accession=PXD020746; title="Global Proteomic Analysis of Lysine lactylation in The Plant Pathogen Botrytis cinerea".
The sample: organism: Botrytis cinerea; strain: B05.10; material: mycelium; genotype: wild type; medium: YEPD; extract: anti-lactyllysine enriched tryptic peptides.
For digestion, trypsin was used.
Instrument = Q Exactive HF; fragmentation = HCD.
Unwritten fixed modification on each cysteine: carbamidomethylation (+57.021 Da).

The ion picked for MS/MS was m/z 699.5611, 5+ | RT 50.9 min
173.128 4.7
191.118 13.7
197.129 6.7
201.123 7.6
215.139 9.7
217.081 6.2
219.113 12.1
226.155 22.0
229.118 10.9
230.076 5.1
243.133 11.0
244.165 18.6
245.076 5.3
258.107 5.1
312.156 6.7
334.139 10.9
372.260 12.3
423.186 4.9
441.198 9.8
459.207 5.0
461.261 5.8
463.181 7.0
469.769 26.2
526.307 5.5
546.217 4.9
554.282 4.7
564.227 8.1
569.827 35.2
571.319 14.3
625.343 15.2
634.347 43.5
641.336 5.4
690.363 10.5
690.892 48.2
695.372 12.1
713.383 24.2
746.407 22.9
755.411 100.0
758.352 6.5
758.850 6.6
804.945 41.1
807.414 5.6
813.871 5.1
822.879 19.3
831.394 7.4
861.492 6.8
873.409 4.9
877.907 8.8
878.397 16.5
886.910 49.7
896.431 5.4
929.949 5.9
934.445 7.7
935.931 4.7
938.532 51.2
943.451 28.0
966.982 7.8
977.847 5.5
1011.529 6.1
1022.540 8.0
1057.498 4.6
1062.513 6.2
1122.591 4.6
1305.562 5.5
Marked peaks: y2 244.165, y3 372.260, y6 713.383, y8 938.532, y8²⁺ 469.769, y9²⁺ 526.307, y10²⁺ 569.827, y11²⁺ 634.347, y12²⁺ 690.892, y13²⁺ 755.411, y14²⁺ 804.945, y15²⁺ 861.492, b2 219.113, b3 334.139, b4 463.181, b5 564.227, b10 1305.562, b12²⁺ 758.352, b13²⁺ 822.879, b14²⁺ 886.910, b15²⁺ 943.451, b17²⁺ 1057.498, y2-H2O 226.155, y6-H2O 695.372, y11-H2O²⁺ 625.343, y13-H2O²⁺ 746.407, b5-H2O 546.217, b13-H2O²⁺ 813.871, b14-H2O²⁺ 877.907, b14-NH3²⁺ 878.397, b15-H2O²⁺ 934.445, a2 191.118, int(SI-CO) 173.128, int(SI) 201.123, int(IE-CO) 215.139, int(ES) 217.081, int(VE) 229.118, int(IE) 243.133, int(DE) 245.076, int(EQ) 258.107, int(EIES) 459.207, b12²⁺ M+1 758.850
Proposed sequence: FADETFNEK[hydroxyisobutyryl]HPIEQLVEIESIPKPEDKPK (uncertain, 40%) or something else (uncertain, 60%)
Precursor neutral mass: 3492.769 Da